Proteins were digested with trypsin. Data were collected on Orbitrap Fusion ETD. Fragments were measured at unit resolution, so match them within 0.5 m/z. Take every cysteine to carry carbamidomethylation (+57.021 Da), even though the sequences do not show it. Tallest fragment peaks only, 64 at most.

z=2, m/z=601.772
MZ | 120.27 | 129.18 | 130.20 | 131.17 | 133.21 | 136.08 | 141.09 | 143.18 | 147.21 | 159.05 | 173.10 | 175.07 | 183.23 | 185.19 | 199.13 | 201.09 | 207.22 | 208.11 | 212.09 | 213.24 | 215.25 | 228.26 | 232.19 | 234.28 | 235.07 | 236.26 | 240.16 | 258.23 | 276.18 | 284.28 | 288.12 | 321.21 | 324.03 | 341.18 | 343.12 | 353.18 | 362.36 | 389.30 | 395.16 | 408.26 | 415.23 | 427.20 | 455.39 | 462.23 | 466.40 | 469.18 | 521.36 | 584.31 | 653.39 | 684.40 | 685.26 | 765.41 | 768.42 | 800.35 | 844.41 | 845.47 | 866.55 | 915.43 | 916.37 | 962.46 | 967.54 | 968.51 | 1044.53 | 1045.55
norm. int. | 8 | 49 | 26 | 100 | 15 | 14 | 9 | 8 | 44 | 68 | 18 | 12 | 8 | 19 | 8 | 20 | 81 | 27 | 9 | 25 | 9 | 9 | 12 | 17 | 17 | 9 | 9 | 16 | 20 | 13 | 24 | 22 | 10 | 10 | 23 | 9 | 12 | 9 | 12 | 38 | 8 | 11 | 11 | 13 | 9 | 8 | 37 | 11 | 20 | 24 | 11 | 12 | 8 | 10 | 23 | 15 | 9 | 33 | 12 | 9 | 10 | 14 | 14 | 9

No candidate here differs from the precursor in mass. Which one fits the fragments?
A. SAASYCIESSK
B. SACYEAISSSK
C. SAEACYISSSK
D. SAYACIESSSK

(C)

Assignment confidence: 99%
Fragment annotation:
m/z 129.18: y1-H2O
m/z 131.17: a2
m/z 136.08: immonium Y
m/z 141.09: b2-H2O
m/z 147.21: y1
m/z 159.05: b2
m/z 234.28: y2
m/z 288.12: b3
m/z 321.21: y3
m/z 341.18: b4-H2O
m/z 408.26: y4
m/z 521.36: y5
m/z 684.40: y6
m/z 685.26: y6 isotope
m/z 844.41: y7
m/z 845.47: y7 isotope
m/z 915.43: y8
m/z 916.37: y8 isotope
m/z 1044.53: y9
m/z 1045.55: y9 isotope